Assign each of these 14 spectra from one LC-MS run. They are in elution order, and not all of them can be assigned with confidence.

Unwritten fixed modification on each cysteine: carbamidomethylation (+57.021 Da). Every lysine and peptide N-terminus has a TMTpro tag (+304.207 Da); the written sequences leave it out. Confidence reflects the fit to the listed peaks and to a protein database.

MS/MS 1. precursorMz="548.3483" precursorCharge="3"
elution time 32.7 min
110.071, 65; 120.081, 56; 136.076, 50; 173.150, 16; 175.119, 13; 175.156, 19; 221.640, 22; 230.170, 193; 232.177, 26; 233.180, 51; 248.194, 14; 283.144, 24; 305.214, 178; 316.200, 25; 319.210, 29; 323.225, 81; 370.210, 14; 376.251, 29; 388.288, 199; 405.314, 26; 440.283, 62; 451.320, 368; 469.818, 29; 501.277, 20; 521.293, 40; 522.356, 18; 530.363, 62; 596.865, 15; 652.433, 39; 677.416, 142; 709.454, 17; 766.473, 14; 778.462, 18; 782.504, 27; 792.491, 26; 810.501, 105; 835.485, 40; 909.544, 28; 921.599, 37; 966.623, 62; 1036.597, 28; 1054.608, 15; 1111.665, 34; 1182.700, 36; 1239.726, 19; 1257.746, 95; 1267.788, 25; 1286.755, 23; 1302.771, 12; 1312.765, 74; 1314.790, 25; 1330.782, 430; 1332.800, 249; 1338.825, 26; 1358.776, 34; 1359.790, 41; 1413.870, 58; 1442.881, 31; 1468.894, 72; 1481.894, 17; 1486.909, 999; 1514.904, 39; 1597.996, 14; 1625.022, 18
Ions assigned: 451.320 y1, 305.214 intact tag, 677.416 y3, 966.623 b4, 835.485 y5, 376.251 b1, 1267.788 y6, 778.462 y4, 596.865 b6 2+
Peptide matches:
#1 AKGTPEK: good
Calculated monoisotopic mass: 1642.0235 Da
Precursor error: -0.3 ppm
Protein match: Synaptic vesicle glycoprotein 2B (Sv2b, Q63564)
Position in protein: 327-333
Species: Rattus norvegicus
Residues the ladder does not order: P5-E6

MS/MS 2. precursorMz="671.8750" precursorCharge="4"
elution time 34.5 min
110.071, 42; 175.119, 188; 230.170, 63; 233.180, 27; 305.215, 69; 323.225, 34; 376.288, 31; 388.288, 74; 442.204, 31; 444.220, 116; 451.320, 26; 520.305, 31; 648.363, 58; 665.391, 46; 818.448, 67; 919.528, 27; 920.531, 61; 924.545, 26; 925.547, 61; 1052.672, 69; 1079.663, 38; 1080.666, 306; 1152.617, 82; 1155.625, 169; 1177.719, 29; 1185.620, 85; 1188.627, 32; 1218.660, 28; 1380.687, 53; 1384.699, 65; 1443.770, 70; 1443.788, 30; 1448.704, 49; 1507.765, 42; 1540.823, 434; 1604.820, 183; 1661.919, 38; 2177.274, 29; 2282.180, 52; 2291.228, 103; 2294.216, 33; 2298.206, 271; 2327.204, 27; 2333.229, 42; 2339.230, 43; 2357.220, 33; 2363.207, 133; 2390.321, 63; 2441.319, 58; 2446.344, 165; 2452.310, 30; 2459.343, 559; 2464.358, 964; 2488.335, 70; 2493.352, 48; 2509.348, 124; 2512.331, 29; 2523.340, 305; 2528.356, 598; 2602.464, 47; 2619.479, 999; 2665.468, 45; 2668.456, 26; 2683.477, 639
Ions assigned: 1540.823 y12-CH4SO, 1080.666 b4, 175.119 y1, 1604.820 y12, 444.220 y4, 1443.770 y11-CH4SO, 305.215 intact tag, 1052.672 a4, 648.363 b3, 2493.352 b15-NH3, 1507.765 y11, 1661.919 b10, 520.305 b2, 1177.719 b5, 2177.274 b12-CH4SO, 1218.660 y9-CH4SO
Peptide matches:
#1 SQQKPPQGMAM(+15.99)KPGDR: fair
#2 SQQKPPQGM(+15.99)AMKPGDR: speculative
Localization is not certain.
Protein match: Phosphoacetylglucosamine mutase (Pgm3, A6I1U8)
Position in protein: 256-271
Species: Rattus norvegicus

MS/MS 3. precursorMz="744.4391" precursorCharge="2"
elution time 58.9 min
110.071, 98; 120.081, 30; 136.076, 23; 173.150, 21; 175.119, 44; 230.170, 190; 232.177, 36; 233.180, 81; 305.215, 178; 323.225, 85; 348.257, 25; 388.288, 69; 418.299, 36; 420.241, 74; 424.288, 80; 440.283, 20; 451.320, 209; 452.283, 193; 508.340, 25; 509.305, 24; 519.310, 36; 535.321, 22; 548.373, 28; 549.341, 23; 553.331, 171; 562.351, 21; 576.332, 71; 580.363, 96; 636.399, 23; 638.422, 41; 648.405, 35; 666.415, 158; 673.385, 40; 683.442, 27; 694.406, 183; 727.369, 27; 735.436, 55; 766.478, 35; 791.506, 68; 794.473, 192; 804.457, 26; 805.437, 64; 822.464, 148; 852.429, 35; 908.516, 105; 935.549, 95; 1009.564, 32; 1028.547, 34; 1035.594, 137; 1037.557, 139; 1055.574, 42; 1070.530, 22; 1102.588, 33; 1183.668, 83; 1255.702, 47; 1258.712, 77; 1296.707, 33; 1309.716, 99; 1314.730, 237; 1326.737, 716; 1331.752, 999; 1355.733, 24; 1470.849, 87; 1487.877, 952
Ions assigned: 1487.877 parent, 451.320 y1, 452.283 b1, 794.473 b4, 694.406 y3, 305.215 intact tag, 553.331 b2, 666.415 b3, 822.464 y4, 1037.557 b6, 908.516 b5, 580.363 y2, 935.549 y5, 424.288 a1, 805.437 y4-NH3, 735.436 parent-H2O 2+, 638.422 a3, 766.478 a4, 648.405 b3-H2O, 1009.564 a6, 120.081 F immonium, 804.457 y4-H2O, 535.321 b2-H2O, 562.351 y2-H2O
Peptide matches:
#1 FTLQNEK: firm
Calculated monoisotopic mass: 1486.8641 Da
Precursor error: -0.3 ppm
Residues the ladder does not order: none

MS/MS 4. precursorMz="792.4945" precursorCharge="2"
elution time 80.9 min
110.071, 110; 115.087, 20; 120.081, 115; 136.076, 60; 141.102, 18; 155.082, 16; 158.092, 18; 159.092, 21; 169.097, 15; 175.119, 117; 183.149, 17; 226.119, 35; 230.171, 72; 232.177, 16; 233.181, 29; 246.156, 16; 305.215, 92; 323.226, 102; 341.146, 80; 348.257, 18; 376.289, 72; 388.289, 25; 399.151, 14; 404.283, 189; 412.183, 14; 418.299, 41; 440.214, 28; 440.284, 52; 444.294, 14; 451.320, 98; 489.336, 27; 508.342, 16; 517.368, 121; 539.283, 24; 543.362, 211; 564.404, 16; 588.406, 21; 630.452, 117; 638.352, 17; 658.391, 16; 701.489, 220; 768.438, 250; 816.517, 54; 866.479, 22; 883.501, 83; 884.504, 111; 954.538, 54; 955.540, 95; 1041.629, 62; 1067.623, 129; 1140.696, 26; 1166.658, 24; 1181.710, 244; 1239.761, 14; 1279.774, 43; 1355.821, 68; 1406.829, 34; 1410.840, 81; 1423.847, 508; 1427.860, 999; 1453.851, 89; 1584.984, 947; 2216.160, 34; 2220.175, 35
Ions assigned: 768.438 y7-H2O, 701.489 b4, 543.362 y5, 404.283 b1, 1067.623 y10, 517.368 b2, 630.452 b3, 175.119 y1, 305.215 intact tag, 883.501 y8, 341.146 internal PQD, 376.289 a1, 1041.629 b7, 954.538 y9, 440.214 internal PQDV, 1140.696 b8, 539.283 internal PQDVV, 866.479 y8-NH3, 158.092 y1-NH3, 638.352 internal PQDVVV, 658.391 y6, 246.156 y2, 444.294 y4, 1239.761 b9, 412.183 internal APQD
Peptide matches:
#1 VLLAPQDVVVAR: firm
Calculated monoisotopic mass: 1582.9731 Da
Precursor error: +0.8 ppm
Protein match: Inactive tyrosine-protein kinase 7 (Ptk7, A0A8I6ALM9)
Position in protein: 236-247
Species: Rattus norvegicus
Residues the ladder does not order: P5-Q6

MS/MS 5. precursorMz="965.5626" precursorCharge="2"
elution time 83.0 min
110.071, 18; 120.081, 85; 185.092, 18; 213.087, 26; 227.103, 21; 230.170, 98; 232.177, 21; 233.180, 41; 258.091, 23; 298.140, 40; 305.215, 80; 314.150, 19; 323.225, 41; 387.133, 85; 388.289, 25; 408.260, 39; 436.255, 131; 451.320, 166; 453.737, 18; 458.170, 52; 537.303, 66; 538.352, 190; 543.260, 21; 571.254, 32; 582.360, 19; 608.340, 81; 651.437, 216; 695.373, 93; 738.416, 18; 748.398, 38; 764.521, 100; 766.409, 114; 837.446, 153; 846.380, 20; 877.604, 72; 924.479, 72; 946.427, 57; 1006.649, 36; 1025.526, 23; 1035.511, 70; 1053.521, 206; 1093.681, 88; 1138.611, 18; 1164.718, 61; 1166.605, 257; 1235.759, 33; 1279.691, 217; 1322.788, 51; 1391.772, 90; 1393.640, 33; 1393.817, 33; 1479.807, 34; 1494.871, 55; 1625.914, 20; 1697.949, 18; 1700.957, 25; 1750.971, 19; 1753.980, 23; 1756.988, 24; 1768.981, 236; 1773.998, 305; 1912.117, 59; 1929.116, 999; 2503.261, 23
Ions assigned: 1166.605 b9, 1279.691 b10, 651.437 y3, 1053.521 b8, 538.352 y2, 451.320 y1, 837.446 b6, 436.255 b1, 766.409 b5, 764.521 y4, 695.373 b4, 1093.681 y7, 608.340 b3, 305.215 intact tag, 877.604 y5, 924.479 b7, 1035.511 b8-H2O, 537.303 b2, 1164.718 y8, 1494.871 y12, 1322.788 y10, 408.260 a1, 748.398 b5-H2O, 1006.649 y6, 1479.807 b12, 1235.759 y9, 1393.817 y11, 1025.526 a8, 738.416 a5, 1138.611 a9
Peptide matches:
#1 MTASAASELILSK: firm
Calculated monoisotopic mass: 1929.1102 Da
Precursor error: +0.2 ppm
Protein match: Calcium-dependent secretion activator 1 (Cadps, Q62717)
Position in protein: 256-268
Species: Rattus norvegicus
Residues the ladder does not order: none

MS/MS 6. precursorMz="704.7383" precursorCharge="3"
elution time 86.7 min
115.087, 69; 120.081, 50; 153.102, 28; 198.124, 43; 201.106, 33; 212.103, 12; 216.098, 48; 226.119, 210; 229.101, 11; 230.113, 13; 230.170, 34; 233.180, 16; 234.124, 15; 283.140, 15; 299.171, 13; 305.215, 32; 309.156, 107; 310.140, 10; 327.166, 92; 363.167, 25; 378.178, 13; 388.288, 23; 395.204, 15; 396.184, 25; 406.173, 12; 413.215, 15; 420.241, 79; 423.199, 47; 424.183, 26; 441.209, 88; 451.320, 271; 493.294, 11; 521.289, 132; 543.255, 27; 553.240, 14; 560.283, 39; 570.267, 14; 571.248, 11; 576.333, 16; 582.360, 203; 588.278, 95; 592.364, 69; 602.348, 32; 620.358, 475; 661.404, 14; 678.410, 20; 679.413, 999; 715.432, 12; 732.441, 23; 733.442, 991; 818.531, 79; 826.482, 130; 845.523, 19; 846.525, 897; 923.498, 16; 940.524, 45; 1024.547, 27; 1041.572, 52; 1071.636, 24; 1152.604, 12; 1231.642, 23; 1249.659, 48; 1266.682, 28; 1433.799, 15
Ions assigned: 679.413 y3, 733.442 b4, 846.525 b5, 620.358 b3, 451.320 y1, 226.119 internal PQ, 582.360 y2, 521.289 b2, 826.482 y4, 309.156 internal PQT-H2O, 588.278 internal PQTNF, 327.166 internal PQT, 441.209 internal PQTN, 818.531 a5, 420.241 b1, 592.364 a3, 1041.572 y6, 120.081 F immonium, 216.098 internal TN, 1249.659 y8-NH3, 940.524 y5, 198.124 internal PQ-CO, 201.106 internal PM-CO, 305.215 intact tag, 602.348 b3-H2O, 1266.682 y8, 1024.547 y6-NH3, 363.167 internal TNF, 1071.636 b7, 923.498 y5-NH3, 1433.799 b10, 661.404 y3-H2O, 230.113 internal QT, 1152.604 y7-NH3, 715.432 b4-H2O, 212.103 internal QT-H2O, 229.101 internal PM, 493.294 a2
Peptide matches:
#1 DTVLLPQTNFPMK: firm
Calculated monoisotopic mass: 2111.1946 Da
Precursor error: -0.7 ppm
Residues the ladder does not order: P6-Q7

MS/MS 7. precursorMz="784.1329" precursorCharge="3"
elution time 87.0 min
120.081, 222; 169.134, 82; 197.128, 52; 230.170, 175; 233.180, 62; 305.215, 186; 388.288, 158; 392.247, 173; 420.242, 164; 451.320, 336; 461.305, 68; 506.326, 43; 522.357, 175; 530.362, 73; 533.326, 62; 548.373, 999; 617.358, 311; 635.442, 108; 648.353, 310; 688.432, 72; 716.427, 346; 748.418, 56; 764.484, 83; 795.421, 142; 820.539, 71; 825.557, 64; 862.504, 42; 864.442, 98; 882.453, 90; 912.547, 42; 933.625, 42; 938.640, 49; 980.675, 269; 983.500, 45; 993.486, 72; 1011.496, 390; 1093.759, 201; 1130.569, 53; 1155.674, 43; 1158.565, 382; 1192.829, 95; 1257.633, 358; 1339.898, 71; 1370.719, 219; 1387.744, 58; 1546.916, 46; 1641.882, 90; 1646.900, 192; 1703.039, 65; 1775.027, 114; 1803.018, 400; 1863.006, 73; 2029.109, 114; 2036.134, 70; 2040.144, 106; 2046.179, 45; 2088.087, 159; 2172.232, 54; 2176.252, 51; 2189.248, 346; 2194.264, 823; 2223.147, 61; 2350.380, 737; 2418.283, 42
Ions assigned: 548.373 y2, 2350.380 parent, 1803.018 b10, 1011.496 b6, 1158.565 b7, 1257.633 b8, 451.320 y1, 648.353 b3, 980.675 y3, 120.081 F immonium, 1370.719 b9, 1093.759 y4, 305.215 intact tag, 392.247 a1, 420.242 b1, 795.421 b4, 1775.027 a10, 864.442 b5-H2O, 1192.829 y5, 882.453 b5, 530.362 y2-H2O, 993.486 b6-H2O, 1339.898 y6, 1703.039 y9, 533.326 b2, 1130.569 a7, 983.500 a6
Peptide matches:
#1 DLDFSEFVIKPK: firm
Calculated monoisotopic mass: 2349.3766 Da
Precursor error: +0.1 ppm
Protein match: Ubiquitin carboxyl-terminal hydrolase 11 (Usp11, Q5D006)
Position in protein: 810-821
Species: Rattus norvegicus
Residues the ladder does not order: none

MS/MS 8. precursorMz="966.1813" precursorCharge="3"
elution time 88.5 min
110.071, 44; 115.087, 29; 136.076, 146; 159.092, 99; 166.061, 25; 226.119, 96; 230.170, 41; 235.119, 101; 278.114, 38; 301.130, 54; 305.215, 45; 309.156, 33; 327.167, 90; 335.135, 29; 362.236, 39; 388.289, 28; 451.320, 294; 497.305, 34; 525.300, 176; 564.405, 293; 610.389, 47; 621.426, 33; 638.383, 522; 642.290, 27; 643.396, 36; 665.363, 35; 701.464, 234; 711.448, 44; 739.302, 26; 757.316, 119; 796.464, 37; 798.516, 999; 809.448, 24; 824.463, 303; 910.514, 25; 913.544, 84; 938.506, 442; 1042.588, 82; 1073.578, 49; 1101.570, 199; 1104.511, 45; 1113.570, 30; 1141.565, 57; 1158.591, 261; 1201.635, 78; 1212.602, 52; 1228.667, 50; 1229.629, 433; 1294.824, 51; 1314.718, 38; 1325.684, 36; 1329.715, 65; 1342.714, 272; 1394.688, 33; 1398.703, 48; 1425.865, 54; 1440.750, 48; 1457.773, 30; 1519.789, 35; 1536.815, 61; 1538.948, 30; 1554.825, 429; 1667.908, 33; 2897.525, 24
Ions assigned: 798.516 y4, 638.383 b3, 938.506 b5, 1229.629 b8, 1554.825 y10, 824.463 b4, 451.320 y1, 564.405 y2, 1342.714 b9, 1158.591 b7, 701.464 y3, 1101.570 b6, 525.300 b2, 136.076 Y immonium, 757.316 internal PQTWED, 235.119 internal PH, 159.092 W immonium, 226.119 internal PQ, 327.167 internal PQT, 913.544 y5, 1042.588 y6, 1201.635 a8, 1329.715 y8, 1536.815 y10-H2O, 1141.565 b7-NH3, 301.130 internal WN, 1212.602 b8-NH3, 1228.667 y7, 1073.578 a6, 1440.750 y9-NH3, 610.389 a3, 305.215 intact tag, 110.071 H immonium, 362.236 b1, 278.114 internal NY, 1314.718 a9, 796.464 a4, 1325.684 b9-NH3, 665.363 y8 2+, 497.305 a2, 309.156 internal PQT-H2O, 1667.908 y11, 1457.773 y9, 335.135 internal NYG, 642.290 internal PQTWE, 910.514 a5
Peptide matches:
#1 GYIWNYGALPQTWEDPHLK: firm
Calculated monoisotopic mass: 2895.5205 Da
Precursor error: +0.5 ppm
Protein match: inorganic diphosphatase (Ppa2, D4A830)
Position in protein: 132-150
Species: Rattus norvegicus
Residues the ladder does not order: none

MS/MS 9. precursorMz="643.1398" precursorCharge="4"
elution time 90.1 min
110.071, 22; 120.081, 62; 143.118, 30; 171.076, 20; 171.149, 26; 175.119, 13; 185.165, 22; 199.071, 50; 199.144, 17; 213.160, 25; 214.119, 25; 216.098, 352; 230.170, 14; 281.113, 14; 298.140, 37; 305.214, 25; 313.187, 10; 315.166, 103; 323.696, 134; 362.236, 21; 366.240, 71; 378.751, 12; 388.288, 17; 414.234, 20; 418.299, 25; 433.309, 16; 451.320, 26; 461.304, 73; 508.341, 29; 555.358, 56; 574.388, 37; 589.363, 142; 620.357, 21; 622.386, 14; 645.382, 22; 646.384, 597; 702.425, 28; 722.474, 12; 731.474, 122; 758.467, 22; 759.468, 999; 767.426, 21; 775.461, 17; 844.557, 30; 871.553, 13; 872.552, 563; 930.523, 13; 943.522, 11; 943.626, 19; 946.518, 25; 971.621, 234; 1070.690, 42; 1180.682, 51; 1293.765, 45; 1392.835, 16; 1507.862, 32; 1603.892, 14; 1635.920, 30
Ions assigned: 589.363 y8 2+, 1180.682 b5, 1293.765 b6, 1507.862 b8, 1635.920 b9, 508.341 y2, 451.320 y1, 305.214 intact tag, 433.309 y1-H2O, 1392.835 b7, 722.474 y4
Peptide matches:
#1 DKVNDIVDQVITIGK: good
Calculated monoisotopic mass: 2568.5308 Da
Precursor error: -0.3 ppm
Protein match: Glutamate receptor 2 (Gria2, P19491)
Position in protein: 214-228
Species: Rattus norvegicus
Residues the ladder does not order: D1-D5, V10-I11, T12-I13

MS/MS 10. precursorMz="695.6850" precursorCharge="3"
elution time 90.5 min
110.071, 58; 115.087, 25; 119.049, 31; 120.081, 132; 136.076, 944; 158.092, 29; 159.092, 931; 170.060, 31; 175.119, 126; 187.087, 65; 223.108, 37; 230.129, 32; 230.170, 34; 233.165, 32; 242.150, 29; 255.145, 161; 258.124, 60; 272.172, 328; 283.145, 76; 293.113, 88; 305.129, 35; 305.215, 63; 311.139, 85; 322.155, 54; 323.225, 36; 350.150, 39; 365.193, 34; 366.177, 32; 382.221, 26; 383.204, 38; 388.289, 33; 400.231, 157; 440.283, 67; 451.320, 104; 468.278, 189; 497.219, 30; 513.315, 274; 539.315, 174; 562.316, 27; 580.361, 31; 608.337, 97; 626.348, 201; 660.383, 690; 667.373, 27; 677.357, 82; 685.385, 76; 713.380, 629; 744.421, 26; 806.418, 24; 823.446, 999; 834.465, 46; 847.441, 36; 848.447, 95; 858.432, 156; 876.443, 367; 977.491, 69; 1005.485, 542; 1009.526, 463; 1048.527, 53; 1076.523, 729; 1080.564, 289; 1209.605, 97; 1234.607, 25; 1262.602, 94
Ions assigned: 823.446 y6, 136.076 Y immonium, 159.092 W immonium, 1076.523 b7, 660.383 y5, 713.380 b4, 1005.485 b6, 1009.526 y7, 876.443 b5, 272.172 y2, 1080.564 y8, 513.315 y4, 626.348 b3, 468.278 b1, 539.315 b2, 255.145 y2-NH3, 400.231 y3, 858.432 b5-H2O, 120.081 F immonium, 175.119 y1, 1209.605 y9, 608.337 b3-H2O, 848.447 a5, 1262.602 b8, 293.113 internal YE, 311.139 internal YF, 283.145 internal YF-CO, 685.385 a4, 977.491 a6, 440.283 a1, 305.215 intact tag, 258.124 internal AW, 322.155 internal WY-CO, 1048.527 a7, 350.150 internal WY, 383.204 y3-NH3, 230.129 internal AW-CO, 497.219 internal WYF, 158.092 y1-NH3, 242.150 internal LQ, 382.221 y3-H2O, 1234.607 a8, 806.418 y6-NH3
Peptide matches:
#1 YASSYEAWYFLQPR: firm
Calculated monoisotopic mass: 2084.0328 Da
Precursor error: +0.2 ppm
Protein match: Ras GTPase-activating protein 3 (Rasa3, Q9QYJ2)
Position in protein: 255-268
Species: Rattus norvegicus
Residues the ladder does not order: none

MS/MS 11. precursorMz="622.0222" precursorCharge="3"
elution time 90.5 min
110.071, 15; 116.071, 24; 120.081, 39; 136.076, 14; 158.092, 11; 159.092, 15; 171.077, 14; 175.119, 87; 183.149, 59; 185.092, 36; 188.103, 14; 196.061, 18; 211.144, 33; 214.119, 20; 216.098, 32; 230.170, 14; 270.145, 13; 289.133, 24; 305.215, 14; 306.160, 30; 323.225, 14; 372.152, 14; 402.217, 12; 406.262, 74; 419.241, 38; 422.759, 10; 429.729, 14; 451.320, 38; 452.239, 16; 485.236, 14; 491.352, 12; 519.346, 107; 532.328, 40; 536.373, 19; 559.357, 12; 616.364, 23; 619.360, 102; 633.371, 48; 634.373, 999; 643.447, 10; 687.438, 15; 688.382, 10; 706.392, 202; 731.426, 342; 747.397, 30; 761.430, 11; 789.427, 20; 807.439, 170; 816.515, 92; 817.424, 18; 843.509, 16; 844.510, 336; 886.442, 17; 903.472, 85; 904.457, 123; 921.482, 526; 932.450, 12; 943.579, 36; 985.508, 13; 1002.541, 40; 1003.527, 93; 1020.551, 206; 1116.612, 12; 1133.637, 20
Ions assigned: 634.373 b3, 921.482 y8, 731.426 b4, 844.510 b5, 1020.551 y9, 706.392 y6, 807.439 y7, 904.457 y8-NH3, 519.346 b2, 619.360 y5, 1003.527 y9-NH3, 816.515 a5, 175.119 y1, 903.472 y8-H2O, 406.262 b1, 183.149 internal PL-CO, 532.328 y4, 1002.541 y9-H2O, 419.241 y3, 943.579 b6, 211.144 internal PL, 216.098 internal NT, 306.160 y2, 289.133 y2-NH3, 616.364 b3-H2O, 214.119 internal VN, 789.427 y7-H2O, 1133.637 y10, 452.239 y8-H2O 2+, 188.103 internal NT-CO, 305.215 intact tag, 402.217 y3-NH3, 491.352 a2, 1116.612 y10-NH3, 158.092 y1-NH3, 688.382 y6-H2O
Peptide matches:
#1 TLDPLVNTSSLIMR: firm
Calculated monoisotopic mass: 1863.0460 Da
Precursor error: -0.7 ppm
Protein match: Cytosolic carboxypeptidase 1 (Agtpbp1, A6KAI4)
Position in protein: 310-323
Species: Rattus norvegicus
Residues the ladder does not order: none

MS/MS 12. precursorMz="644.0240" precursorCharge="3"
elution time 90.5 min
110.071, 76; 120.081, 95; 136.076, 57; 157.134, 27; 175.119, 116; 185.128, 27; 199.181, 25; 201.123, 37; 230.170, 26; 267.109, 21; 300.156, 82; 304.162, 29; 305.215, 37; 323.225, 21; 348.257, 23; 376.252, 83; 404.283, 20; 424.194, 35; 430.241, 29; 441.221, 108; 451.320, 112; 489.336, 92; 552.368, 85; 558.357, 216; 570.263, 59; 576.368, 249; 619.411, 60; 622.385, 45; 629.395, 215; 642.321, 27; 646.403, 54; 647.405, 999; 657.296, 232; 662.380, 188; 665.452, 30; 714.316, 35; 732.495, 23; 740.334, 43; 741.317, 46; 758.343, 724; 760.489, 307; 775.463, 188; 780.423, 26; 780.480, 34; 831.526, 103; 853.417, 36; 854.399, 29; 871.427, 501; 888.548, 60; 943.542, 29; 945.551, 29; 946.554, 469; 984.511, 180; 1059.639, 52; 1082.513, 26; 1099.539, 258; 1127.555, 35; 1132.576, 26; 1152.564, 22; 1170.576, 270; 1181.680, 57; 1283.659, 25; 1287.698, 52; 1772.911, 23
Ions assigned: 647.405 b4, 758.343 y6, 871.427 y7, 946.554 b7, 760.489 b5, 1170.576 y10, 1099.539 y9, 576.368 b3, 657.296 y5, 558.357 b3-H2O, 629.395 b4-H2O, 984.511 y8, 175.119 y1, 441.221 y3, 831.526 b6, 489.336 b2, 376.252 b1, 300.156 internal IAD, 110.071 H immonium, 619.411 a4, 570.263 y4, 1059.639 b8, 741.317 y6-NH3, 740.334 y6-H2O, 201.123 internal LS, 305.215 intact tag, 853.417 y7-H2O, 424.194 y3-NH3, 304.162 y2, 854.399 y7-NH3, 157.134 internal AI-CO, 185.128 internal AI, 1082.513 y9-NH3, 1283.659 y11, 732.495 a5, 348.257 a1, 1152.564 y10-H2O, 267.109 internal EH
Peptide matches:
#1 ALSAIADLLTSEHER: firm
Calculated monoisotopic mass: 1929.0492 Da
Precursor error: +0.5 ppm
Protein match: Catenin delta 1 (Ctnnd1, A0ABK0LIE1)
Position in protein: 711-725
Species: Rattus norvegicus
Residues the ladder does not order: none

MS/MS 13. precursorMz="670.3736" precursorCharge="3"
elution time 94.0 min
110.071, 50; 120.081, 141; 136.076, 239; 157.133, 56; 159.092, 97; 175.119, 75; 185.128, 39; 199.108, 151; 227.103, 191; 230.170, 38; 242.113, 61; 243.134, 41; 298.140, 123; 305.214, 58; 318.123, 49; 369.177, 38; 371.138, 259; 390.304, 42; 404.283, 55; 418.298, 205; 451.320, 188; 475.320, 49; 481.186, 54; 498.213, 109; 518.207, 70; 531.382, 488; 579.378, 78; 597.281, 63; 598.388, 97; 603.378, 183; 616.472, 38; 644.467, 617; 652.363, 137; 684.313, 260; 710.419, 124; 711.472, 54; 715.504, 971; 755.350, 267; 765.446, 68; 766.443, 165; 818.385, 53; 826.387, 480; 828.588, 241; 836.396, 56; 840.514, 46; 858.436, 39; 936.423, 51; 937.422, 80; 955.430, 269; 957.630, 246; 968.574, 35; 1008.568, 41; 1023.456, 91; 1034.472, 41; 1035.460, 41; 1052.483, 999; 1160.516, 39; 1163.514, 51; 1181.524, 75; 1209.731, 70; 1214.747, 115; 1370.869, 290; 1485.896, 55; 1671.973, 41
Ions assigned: 1052.483 y9, 715.504 b4, 644.467 b3, 531.382 b2, 826.387 y7, 955.430 y8, 755.350 y6, 684.313 y5, 957.630 b6, 828.588 b5, 136.076 Y immonium, 418.298 b1, 227.103 internal EP, 199.108 internal EP-CO, 298.140 internal PEA, 498.213 y3, 937.422 y8-H2O, 175.119 y1, 1181.524 y10, 597.281 y4, 305.214 intact tag, 157.133 internal IA-CO, 481.186 y3-NH3, 1163.514 y10-H2O, 318.123 y2-NH3, 390.304 a1, 1034.472 y9-H2O, 1035.460 y9-NH3, 243.134 internal LE, 185.128 internal IA, 369.177 y6-H2O 2+, 616.472 a3
Peptide matches:
#1 LLIALEPEAASVYCR: firm
Calculated monoisotopic mass: 2008.0988 Da
Precursor error: +0.1 ppm
Residues the ladder does not order: Y13-C14

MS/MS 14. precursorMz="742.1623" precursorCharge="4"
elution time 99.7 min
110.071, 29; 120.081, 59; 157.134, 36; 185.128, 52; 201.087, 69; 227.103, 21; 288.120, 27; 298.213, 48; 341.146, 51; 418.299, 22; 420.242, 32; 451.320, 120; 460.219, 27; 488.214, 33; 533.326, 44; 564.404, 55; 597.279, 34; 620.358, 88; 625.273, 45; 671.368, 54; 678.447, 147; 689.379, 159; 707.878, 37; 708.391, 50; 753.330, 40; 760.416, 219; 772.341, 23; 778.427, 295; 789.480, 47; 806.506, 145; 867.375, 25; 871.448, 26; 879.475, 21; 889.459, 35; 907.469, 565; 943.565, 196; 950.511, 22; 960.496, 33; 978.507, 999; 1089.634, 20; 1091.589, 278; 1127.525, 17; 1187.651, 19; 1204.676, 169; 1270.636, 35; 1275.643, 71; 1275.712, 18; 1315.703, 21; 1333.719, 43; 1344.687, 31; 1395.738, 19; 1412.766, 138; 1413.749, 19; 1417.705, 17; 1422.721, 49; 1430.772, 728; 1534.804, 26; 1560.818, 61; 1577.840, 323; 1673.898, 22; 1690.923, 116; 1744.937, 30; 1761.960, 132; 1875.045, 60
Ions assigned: 978.507 b7, 1430.772 y9, 907.469 b6, 1577.840 y10, 778.427 b5, 1091.589 b8, 760.416 b5-H2O, 943.565 y5, 1204.676 b9, 689.379 b4-H2O, 678.447 y3, 806.506 y4, 1412.766 y9-H2O, 1761.960 b14, 451.320 y1, 1690.923 y11, 620.358 b3, 201.087 internal AE, 1560.818 y10-NH3, 1875.045 y13, 120.081 F immonium, 564.404 y2, 185.128 internal AI, 341.146 internal PEN, 298.213 internal AIL, 789.480 y4-NH3, 625.273 internal PENFH, 533.326 b2, 1333.719 y8, 753.330 internal PENFHQ, 157.134 internal AI-CO, 889.459 b6-H2O, 488.214 internal FPEN, 960.496 b7-H2O, 420.242 b1, 1744.937 y12-NH3, 110.071 H immonium, 288.120 internal SAE, 1673.898 y11-NH3, 950.511 a7, 227.103 internal PE, 1315.703 y8-H2O, 879.475 a6, 1187.651 y7-NH3, 1413.749 y9-NH3, 1275.712 b10
Peptide matches:
#1 DLSSAEAILALFPENFHQNLK: firm
Calculated monoisotopic mass: 2964.6206 Da
Precursor error: -0.2 ppm
Protein match: COMM domain containing 9 (Commd9, Q3MIE7)
Position in protein: 88-108
Species: Rattus norvegicus
Residues the ladder does not order: S4-A5, N15-F16

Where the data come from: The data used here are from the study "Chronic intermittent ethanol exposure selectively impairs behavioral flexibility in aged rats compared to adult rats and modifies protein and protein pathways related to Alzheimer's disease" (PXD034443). Sample: Rattus norvegicus. Conditions of this sample: material: hippocampus; time: young adult (8 weeks old at start); tmt mix: ethanol gavage and water gavage rats; fraction: 11. enzyme=trypsin. What were the spectra measured on? Q Exactive HF.